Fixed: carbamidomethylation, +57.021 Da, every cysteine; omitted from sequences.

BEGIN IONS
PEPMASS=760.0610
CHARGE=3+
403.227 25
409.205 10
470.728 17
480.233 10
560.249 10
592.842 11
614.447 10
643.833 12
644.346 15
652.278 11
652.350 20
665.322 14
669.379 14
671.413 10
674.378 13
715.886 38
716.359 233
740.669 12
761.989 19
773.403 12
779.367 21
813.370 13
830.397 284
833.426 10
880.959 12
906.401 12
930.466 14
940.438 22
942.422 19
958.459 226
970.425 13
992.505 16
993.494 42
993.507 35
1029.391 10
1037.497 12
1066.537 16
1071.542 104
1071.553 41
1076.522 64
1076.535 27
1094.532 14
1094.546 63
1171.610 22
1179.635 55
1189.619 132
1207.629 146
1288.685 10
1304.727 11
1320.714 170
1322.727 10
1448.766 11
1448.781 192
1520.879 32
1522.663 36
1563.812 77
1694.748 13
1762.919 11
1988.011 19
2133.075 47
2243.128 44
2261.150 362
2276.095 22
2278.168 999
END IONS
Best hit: QHVIDGEK[hydroxyisobutyryl]TIIQNPTDQQK
Match probability: 0.90
Other candidates: -
Molecular formula: C97H160N28O35 | Theoretical neutral mass: 2277.1601 Da | Explained intensity: 72% | Bonds covered: 10 of 18 | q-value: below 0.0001 | Source protein: Proliferation-associated protein 2G4 (Pa2g4, P50580) | Organism: Mus musculus | Neutral mass: 2277.161 Da
Ions assigned: 403.227: y3; 470.728: y8-H2O²⁺; 652.350: b11-NH3²⁺; 715.886: b12-H2O²⁺; 716.359: y6; 773.403: b13-NH3²⁺; 779.367: b7; 813.370: y7-NH3; 830.397: y7; 880.959: b15²⁺; 940.438: y8-H2O; 958.459: y8; 993.494: b8; 1066.537: b18²⁺; 1071.542: y9; 1076.535: b9-H2O; 1094.546: b9; 1179.635: a10; 1189.619: b10-H2O; 1207.629: b10; 1320.714: b11; 1448.781: b12; 2133.075: y18-NH3; 2278.168: p

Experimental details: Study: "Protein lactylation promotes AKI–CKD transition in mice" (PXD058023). The sample derives from Mus musculus. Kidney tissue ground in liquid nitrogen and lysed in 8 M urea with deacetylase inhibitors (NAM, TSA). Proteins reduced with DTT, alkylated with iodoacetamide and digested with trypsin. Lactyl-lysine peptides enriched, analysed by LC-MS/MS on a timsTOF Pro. Experimental condition: material: kidney. The proteins were cleaved with trypsin. Data were collected on timsTOF Pro. Fragment m/z values are singly charged equivalents where a charge could be assigned, and as recorded otherwise.